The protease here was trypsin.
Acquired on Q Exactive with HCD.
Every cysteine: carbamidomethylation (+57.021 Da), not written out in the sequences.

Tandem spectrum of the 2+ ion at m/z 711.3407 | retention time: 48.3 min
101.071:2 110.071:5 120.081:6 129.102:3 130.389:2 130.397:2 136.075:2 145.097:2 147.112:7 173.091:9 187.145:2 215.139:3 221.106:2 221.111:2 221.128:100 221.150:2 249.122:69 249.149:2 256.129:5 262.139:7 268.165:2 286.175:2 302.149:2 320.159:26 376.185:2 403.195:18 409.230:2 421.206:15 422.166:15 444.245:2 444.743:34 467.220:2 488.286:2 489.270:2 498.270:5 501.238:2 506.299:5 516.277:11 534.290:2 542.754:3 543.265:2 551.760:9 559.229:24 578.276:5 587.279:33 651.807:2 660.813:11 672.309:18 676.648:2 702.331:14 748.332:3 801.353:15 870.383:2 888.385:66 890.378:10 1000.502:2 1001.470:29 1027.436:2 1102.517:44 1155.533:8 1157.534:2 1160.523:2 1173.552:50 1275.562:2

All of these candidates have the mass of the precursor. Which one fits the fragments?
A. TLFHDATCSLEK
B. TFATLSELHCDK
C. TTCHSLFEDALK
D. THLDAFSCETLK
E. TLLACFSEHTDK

Option: B; peptide: TFATLSELHCDK.

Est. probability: 99%
Matched peaks:
ion	m/z
y1+	147.11
y2+	262.14
y3+	422.17
y4+	559.23
y5+	672.31
y6+	801.35
y7+	888.39
y8+	1001.47
y8++	501.24
y9+	1102.52
y9++	551.76
y10+	1173.55
y10++	587.28
y11++	660.81
b2+	249.12
b3+	320.16
b4+	421.21
b5+	534.29
b9+	1000.50
b11+	1275.56
y1-H2O+	129.10
y7-H2O+	870.38
y9-H2O++	542.75
y10-H2O+	1155.53
y10-H2O++	578.28
y11-H2O++	651.81
b3-H2O+	302.15
b4-H2O+	403.20
b5-H2O+	516.28
a2+	221.13
a5+	506.30
precursor-H2O++	702.33
internal-AT-CO	145.10
internal-AT	173.09
internal-TL-CO	187.15
internal-TL	215.14
internal-ATL-H2O	268.17
internal-ATL	286.18
internal-SELH	467.22
imm(H)	110.07
imm(F)	120.08